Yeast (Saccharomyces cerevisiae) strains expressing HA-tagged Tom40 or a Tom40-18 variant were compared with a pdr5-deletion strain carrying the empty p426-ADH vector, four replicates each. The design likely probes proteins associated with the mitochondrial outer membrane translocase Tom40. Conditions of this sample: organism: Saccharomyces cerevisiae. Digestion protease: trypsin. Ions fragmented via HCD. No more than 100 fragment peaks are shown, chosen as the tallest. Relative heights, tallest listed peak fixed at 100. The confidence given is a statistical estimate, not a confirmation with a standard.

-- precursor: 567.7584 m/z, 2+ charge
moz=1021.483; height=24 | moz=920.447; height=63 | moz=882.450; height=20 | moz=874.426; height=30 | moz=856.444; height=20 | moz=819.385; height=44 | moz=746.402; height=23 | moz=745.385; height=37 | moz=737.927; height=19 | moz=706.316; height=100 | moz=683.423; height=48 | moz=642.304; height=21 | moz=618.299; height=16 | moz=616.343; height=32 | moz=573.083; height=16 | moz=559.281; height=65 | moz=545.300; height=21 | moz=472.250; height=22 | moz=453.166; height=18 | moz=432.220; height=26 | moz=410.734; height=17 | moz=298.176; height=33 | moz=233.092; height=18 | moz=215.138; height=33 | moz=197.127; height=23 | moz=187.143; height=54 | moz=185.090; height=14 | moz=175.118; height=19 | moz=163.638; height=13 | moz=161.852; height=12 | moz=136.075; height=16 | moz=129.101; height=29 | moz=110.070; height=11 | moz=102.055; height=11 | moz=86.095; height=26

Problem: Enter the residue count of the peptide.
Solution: It has 9 residues.

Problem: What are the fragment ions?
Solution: 175.118 y1, 432.220 y3, 545.300 y4, 616.343 y5, 745.385 y6, 874.426 y7, 102.055 a1, 233.092 a2, 86.095 imm(L/I)

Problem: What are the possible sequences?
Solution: EMEEAIEQR
Confidence: 0.99

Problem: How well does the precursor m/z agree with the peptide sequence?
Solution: The theoretical value, m/z 567.7584, yields a relative error of 0.0 ppm.